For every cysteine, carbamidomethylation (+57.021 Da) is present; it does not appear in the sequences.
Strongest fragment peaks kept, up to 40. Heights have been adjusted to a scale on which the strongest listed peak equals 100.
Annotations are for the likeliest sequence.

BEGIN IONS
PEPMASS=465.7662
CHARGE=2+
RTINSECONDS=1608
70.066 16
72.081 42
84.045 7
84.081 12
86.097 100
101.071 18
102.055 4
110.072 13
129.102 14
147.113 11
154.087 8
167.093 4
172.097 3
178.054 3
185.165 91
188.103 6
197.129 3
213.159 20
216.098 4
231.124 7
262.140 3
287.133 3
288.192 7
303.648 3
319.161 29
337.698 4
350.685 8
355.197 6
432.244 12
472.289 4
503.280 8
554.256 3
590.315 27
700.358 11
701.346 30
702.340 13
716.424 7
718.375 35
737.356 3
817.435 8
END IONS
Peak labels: 147.11 (y_1) | 262.14 (y_2) | 319.16 (y_3) | 432.24 (y_4) | 503.28 (y_5) | 590.32 (y_6) | 718.38 (y_7) | 817.44 (y_8) | 213.16 (b_2) | 129.10 (y_1-H2O) | 700.36 (y_7-H2O) | 701.35 (y_7-NH3) | 350.69 (y_7-H2O++) | 185.17 (a_2) | 188.10 (QS-CO internal) | 216.10 (QS internal) | 287.13 (QSA internal) | 72.08 (imm V) | 84.05 (imm Q-NH3) | 84.08 (imm K-NH3) | 86.10 (imm L/I) | 101.07 (imm Q)
Best candidate: LVQSAIGDK (prob. 99%)
Modifications: none
Bond coverage: 8 of 8
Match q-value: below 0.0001
Protein: Chaperone protein ClpB (clpB, A0A9R0P8C6)
Residues: 823-831
Organism: Amycolatopsis mediterranei
Stretches of unproven order: none

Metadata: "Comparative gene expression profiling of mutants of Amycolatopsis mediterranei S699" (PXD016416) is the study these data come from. Sample from Amycolatopsis mediterranei S699. The sample: material: cells. The protein sample was treated with trypsin for digestion. Instrument: Q Exactive.